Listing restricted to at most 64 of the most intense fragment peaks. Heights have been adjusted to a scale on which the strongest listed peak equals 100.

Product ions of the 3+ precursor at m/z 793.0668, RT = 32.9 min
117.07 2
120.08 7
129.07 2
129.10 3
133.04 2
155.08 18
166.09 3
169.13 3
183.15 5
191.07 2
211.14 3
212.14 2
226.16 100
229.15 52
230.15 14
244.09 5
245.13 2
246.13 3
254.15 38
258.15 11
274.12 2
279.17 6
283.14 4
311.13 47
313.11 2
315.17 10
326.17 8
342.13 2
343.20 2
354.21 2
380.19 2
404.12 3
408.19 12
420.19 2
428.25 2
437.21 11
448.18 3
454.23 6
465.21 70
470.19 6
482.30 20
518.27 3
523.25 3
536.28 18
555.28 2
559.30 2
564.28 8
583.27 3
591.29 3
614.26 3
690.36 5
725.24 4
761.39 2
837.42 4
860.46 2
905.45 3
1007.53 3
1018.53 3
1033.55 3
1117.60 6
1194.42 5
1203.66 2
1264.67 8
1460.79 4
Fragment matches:
191.07	y2 +DG
258.15	b2 +[Carbamidomethyl]-SL
315.17	b3 +G
428.25	b4 +L
905.45	b8
1018.53	b9 +I
1117.60	b10 +V
559.30	b10^2+
1264.67	b11 +F
1460.79	b13 +PV
117.07	a1
230.15	a2
120.08	immonium F
133.04	immonium C(cam)
Top hit: [Carbamidomethyl]-SLGLPENHIVFPVPIDQC[Carbamidomethyl]IDG
Estimated probability: 40%
Runners-up: none close

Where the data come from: Sample species: Homo sapiens. Sample conditions: material: sputum. Enzymatic digestion was performed using trypsin. Data were collected on Q Exactive HF.